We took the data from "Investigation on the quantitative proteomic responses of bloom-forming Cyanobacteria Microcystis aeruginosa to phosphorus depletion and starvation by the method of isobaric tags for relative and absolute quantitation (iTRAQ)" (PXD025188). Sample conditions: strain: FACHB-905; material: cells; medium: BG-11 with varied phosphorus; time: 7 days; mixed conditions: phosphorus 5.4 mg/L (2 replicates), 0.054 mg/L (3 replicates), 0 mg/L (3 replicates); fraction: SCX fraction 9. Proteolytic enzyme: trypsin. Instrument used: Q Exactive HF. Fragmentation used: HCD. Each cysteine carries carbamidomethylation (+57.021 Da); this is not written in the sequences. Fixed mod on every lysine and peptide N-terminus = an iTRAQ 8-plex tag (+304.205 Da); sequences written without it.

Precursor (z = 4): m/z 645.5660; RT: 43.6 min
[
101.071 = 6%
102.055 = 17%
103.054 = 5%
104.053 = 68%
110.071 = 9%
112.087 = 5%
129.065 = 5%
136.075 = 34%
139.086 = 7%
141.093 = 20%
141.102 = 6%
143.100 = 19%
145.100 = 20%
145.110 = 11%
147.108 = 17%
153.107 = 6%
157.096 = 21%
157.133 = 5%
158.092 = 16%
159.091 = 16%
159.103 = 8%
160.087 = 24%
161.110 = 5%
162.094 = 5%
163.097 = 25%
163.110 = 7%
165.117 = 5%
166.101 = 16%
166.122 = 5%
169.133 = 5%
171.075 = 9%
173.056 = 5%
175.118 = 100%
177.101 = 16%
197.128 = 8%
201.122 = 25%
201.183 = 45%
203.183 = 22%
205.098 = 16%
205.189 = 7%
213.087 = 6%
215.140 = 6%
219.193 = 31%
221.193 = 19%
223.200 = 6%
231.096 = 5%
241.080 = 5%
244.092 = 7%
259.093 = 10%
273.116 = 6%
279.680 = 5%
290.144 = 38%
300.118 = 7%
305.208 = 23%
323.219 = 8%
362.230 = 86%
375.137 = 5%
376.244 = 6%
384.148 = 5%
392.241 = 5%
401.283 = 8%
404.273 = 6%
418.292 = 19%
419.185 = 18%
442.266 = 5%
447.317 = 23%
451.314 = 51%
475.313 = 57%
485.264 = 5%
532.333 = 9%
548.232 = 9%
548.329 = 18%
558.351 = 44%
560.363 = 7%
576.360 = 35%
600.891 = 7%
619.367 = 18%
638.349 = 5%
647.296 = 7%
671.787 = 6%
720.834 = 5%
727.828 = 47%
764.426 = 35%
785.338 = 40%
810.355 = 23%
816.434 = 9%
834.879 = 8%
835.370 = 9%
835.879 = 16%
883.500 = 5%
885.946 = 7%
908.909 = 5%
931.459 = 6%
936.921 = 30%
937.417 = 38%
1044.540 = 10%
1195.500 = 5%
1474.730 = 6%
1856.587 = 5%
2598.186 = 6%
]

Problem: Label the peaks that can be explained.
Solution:
175.118 y1 +R
290.144 y2 +D
419.185 y3 +E
548.232 y4 +E
647.296 y5 +V
810.355 y6 +Y
727.828 y11^2
785.338 y12^2 +D
834.879 y13^2 +V
936.921 y15^2 +GF
362.230 b1 +G
475.313 b2 +I
576.360 b3 +T
764.426 b5 +MG
158.092 y1-NH3
273.116 y2-NH3
558.351 b3-H2O
447.317 a2
177.101 int(GF-CO)
197.128 int(IT-H2O)
205.098 int(GF)
215.140 int(IT)
231.096 int(EE-CO)
241.080 int(EE-H2O)
259.093 int(EE)
102.055 Imm-E
104.053 Imm-M
112.087 Imm-R-NH3
136.075 Imm-Y
305.208 cleaved tag
937.417 y15^2 13C

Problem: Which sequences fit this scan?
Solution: GITMGFVDLMREDYVEEDR
Confidence: confident, 99%